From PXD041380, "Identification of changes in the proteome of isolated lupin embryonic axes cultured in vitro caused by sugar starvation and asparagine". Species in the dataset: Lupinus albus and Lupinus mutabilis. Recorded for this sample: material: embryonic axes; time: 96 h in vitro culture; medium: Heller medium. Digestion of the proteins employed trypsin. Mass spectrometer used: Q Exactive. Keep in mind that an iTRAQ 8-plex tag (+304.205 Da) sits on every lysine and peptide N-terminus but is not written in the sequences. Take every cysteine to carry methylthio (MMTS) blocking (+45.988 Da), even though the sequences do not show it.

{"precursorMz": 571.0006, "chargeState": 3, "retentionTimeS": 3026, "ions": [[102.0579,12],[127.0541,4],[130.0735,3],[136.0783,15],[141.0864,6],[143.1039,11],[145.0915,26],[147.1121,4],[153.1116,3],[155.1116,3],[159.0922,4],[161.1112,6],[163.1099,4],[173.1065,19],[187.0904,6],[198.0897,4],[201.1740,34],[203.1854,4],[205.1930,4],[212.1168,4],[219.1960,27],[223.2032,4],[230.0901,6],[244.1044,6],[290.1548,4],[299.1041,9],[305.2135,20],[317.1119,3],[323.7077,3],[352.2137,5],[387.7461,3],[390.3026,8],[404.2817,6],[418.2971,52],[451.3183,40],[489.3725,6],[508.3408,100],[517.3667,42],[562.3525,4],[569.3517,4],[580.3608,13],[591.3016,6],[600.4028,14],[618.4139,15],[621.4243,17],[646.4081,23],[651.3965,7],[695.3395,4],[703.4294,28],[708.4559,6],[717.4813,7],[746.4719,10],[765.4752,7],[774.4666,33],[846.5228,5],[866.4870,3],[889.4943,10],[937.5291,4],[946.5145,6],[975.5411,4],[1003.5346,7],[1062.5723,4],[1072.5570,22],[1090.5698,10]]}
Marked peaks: 305.2135 intact tag, 317.1119 internal-N[Deamidated]GGS, 390.3026 a1, 418.2971 b1, 451.3183 y1, 489.3725 a2, 508.3408 y2, 517.3667 b2, 618.4139 a3, 621.4243 y3, 646.4081 b3, 703.4294 b4, 708.4559 y4, 746.4719 a5, 765.4752 y5, 774.4666 b5, 889.4943 b6, 937.5291 y7, 946.5145 b7, 975.5411 a8, 1003.5346 b8, 1062.5723 a9, 1072.5570 b9-H2O, 1090.5698 b9
Match: LVEGAN[Deamidated]GGSIGK
Conf.: 0.99
Calculated monoisotopic mass: 1709.9773 Da; Precursor mass error: +1.5 ppm; Backbone bonds with an ion: 11 of 11; Residues whose order the peaks leave open: none